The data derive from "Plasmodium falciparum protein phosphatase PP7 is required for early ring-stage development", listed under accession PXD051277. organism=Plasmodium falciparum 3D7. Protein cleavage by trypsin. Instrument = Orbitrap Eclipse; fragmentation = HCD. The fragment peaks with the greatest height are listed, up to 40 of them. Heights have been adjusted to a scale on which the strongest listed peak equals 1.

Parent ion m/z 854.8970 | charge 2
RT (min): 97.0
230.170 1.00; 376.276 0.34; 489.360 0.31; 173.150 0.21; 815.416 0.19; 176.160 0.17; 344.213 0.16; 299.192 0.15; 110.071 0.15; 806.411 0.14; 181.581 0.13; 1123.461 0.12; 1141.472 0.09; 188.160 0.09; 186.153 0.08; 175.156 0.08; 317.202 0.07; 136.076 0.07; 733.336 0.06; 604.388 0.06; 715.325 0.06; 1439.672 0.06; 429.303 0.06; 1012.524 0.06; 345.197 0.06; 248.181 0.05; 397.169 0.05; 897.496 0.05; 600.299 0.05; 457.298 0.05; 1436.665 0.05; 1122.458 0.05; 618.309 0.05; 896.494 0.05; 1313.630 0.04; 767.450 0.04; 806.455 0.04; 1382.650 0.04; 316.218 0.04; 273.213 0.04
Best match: (tmt)-S(ph)WDDEYDIK(tmt)
ID confidence: very strong, 99%
PTMs: a TMT 6/10/11-plex tag on the N-terminus, phosphorylation on S1 and a TMT 6/10/11-plex tag on K9
Calculated mass: 1707.7799 Da
Precursor mass error: -0.3 ppm
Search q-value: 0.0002
Protein: Proteasome subunit beta type-6, putative (PF3D7_0931800, Q8I0U7)
Protein positions: 16-24
Residues whose order the peaks leave open: W2-D4
Peak identities: 136.076 -> immonium Y; 230.170 -> cleaved tag; 376.276 -> y(1); 397.169 -> b(1); 489.360 -> y(2); 600.299 -> b(3)-H3PO4; 604.388 -> y(3); 715.325 -> b(4)-H3PO4; 767.450 -> y(4); 896.494 -> y(5); 1122.458 -> b(7)-H3PO4